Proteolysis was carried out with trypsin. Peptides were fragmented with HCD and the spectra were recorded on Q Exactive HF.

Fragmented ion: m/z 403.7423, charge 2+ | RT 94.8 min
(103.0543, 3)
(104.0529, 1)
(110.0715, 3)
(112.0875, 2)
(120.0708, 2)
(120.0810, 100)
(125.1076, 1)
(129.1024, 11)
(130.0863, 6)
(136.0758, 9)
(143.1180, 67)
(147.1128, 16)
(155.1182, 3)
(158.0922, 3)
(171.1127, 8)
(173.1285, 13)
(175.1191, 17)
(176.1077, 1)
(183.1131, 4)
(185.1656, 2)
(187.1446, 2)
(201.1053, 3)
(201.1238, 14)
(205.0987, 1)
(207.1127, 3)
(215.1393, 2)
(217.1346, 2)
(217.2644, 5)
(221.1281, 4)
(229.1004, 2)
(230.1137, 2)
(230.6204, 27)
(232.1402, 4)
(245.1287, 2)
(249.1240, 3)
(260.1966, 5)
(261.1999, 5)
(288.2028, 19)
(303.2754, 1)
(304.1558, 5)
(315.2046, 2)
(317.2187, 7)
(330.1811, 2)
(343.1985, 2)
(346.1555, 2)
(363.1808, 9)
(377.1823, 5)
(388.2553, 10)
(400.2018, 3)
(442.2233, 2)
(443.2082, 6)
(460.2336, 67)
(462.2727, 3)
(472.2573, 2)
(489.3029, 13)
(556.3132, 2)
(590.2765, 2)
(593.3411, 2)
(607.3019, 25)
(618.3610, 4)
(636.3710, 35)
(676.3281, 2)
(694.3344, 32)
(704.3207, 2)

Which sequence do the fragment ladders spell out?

From precursor m/z 403.7423 and charge 2+, the neutral mass comes to 805.470 Da.

The y series is read from the C-terminus and starts from water plus a proton (19.018):
y1 147.1128: +128.0950 = K
y2 260.1966: +113.0838 = L/I
y3 317.2187: +57.0221 = G
y4 388.2553: +71.0366 = A
y5 489.3029: +101.0476 = T
y6 636.3710: +147.0681 = F
MH+ minus the last y ion: 170.11 = a gap that could be A + V, or G + L/I

Combined: [gap 170.11]FTAGLK. These steps give only the mass of each gap. Read L as L or I.

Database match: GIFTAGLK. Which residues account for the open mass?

The gap of 170.11 is GI, calculated 170.106.
Calculated mass 805.470 Da; observed 805.470 Da.

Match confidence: 99%
Peak identities: 120.0810 -> immonium F, 129.1024 -> y1-H2O, 130.0863 -> y1-NH3, 143.1180 -> a2, 147.1128 -> y1, 171.1127 -> b2, 221.1281 -> internal FT-CO, 230.1137 -> internal TAG, 249.1240 -> internal FT, 260.1966 -> y2, 317.2187 -> y3, 343.1985 -> internal TAGL, 377.1823 -> internal FTAG, 388.2553 -> y4, 472.2573 -> b5-H2O, 489.3029 -> y5, 618.3610 -> y6-H2O, 636.3710 -> y6